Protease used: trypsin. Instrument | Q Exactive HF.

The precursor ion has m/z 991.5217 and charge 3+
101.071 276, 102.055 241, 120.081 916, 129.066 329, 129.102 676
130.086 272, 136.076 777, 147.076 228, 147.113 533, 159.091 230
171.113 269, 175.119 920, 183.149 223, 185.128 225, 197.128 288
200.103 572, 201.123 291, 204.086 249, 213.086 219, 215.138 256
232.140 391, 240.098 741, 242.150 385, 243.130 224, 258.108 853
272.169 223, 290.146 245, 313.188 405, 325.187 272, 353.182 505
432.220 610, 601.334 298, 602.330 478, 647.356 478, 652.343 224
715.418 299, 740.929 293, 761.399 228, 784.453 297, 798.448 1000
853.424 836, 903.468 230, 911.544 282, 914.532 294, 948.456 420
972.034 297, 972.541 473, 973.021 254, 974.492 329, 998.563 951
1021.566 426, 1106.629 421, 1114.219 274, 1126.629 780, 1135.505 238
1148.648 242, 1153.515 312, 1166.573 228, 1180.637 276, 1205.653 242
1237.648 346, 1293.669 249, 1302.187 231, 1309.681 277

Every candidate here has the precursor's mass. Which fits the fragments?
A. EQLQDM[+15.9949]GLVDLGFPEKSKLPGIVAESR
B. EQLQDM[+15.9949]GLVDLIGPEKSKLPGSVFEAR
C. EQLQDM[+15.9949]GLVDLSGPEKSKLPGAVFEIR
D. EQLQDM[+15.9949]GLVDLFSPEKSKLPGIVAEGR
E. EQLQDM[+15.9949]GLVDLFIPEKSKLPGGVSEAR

Candidate D, EQLQDM[+15.9949]GLVDLFSPEKSKLPGIVAEGR. Matches among the b and y ions: 7 for A, 7 for B, 7 for C, 11 for D and 8 for E.

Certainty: 0.98
Peak labels:
* 101.071 = immonium Q
* 102.055 = a1
* 120.081 = immonium F
* 175.119 = y1
* 232.140 = y2
* 240.098 = b2-18
* 258.108 = b2
* 353.182 = b3-18
* 432.220 = y4
* 740.929 = y14(2+)
* 784.453 = y15(2+)
* 798.448 = y8
* 972.034 = y18(2+)
* 972.541 = y18(2+) 13C
* 1021.566 = y19(2+)
* 1106.629 = y21(2+)
* 1205.653 = y23-64(2+)
* 1237.648 = y23(2+)